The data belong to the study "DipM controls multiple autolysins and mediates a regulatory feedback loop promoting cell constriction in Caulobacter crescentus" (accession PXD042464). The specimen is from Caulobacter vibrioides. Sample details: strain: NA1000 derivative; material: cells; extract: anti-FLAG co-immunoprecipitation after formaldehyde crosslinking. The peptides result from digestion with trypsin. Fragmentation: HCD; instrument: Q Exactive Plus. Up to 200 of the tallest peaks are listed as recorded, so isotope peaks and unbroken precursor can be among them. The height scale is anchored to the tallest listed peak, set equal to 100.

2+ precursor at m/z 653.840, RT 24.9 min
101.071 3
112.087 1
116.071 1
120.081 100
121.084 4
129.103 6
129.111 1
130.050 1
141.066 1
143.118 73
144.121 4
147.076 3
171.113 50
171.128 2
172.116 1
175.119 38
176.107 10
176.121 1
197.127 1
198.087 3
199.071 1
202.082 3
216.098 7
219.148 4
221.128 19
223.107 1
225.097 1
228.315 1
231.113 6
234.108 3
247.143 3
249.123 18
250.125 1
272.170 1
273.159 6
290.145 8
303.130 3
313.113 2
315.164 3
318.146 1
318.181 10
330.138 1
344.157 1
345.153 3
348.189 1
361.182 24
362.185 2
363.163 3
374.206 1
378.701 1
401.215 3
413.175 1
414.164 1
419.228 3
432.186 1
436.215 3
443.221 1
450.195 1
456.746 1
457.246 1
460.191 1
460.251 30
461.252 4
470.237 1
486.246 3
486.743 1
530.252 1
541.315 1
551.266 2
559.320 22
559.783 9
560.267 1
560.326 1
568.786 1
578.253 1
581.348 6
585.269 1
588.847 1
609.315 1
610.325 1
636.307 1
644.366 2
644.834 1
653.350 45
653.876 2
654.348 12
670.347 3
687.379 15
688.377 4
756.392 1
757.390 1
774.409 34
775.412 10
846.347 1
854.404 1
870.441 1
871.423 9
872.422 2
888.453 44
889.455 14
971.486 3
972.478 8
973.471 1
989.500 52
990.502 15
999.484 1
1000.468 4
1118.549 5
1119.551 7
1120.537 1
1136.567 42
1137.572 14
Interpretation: AVFTNSQVVADR - 99%
Mods: none
Chemical formula: C56H91N17O19
Monoisotopic mass: 1305.6677 Da
Matched intensity: 85%
Cleavages seen: 10 of 11
Protein match: Glycosyltransferase (CCNA_01065, A0A0H3C5G2)
Protein positions: 131-142
Organism: Caulobacter vibrioides
Observed mass: 1305.665 Da
Stretches of unproven order: A1-V2
Peak labels: [(175.119, "y1"), (290.145, "y2"), (361.182, "y3"), (460.251, "y4"), (559.320, "y5"), (687.379, "y6"), (774.409, "y7"), (888.453, "y8"), (989.500, "y9"), (1136.567, "y10"), (568.786, "y10++"), (171.113, "b2"), (318.181, "b3"), (419.228, "b4"), (344.157, "y3-NH3"), (443.221, "y4-NH3"), (670.347, "y6-NH3"), (756.392, "y7-H2O"), (757.390, "y7-NH3"), (378.701, "y7-H2O++"), (870.441, "y8-H2O"), (871.423, "y8-NH3"), (436.215, "y8-NH3++"), (971.486, "y9-H2O"), (972.478, "y9-NH3"), (486.246, "y9-H2O++"), (1118.549, "y10-H2O"), (1119.551, "y10-NH3"), (559.783, "y10-H2O++"), (609.315, "y11-H2O++"), (401.215, "b4-H2O"), (143.118, "a2"), (644.834, "precursor-H2O++"), (198.087, "internal TN-H2O"), (202.082, "internal NS"), (216.098, "internal TN"), (219.148, "internal VF-CO"), (221.128, "internal FT-CO"), (231.113, "internal FT-H2O"), (247.143, "internal VF"), (249.123, "internal FT"), (303.130, "internal TNS"), (315.164, "internal SQV"), (330.138, "internal NSQ"), (345.153, "internal FTN-H2O"), (348.189, "internal VFT"), (363.163, "internal FTN"), (450.195, "internal FTNS"), (101.071, "immonium Q"), (112.087, "immonium R-NH3"), (120.081, "immonium F"), (121.084, "immonium F isotope"), (144.121, "a2 isotope"), (172.116, "b2 isotope"), (176.121, "y1 isotope"), (250.125, "internal FT isotope"), (362.185, "y3 isotope"), (461.252, "y4 isotope"), (560.326, "y5 isotope"), (688.377, "y6 isotope"), (775.412, "y7 isotope"), (872.422, "y8-NH3 isotope"), (889.455, "y8 isotope"), (990.502, "y9 isotope"), (1137.572, "y10 isotope")]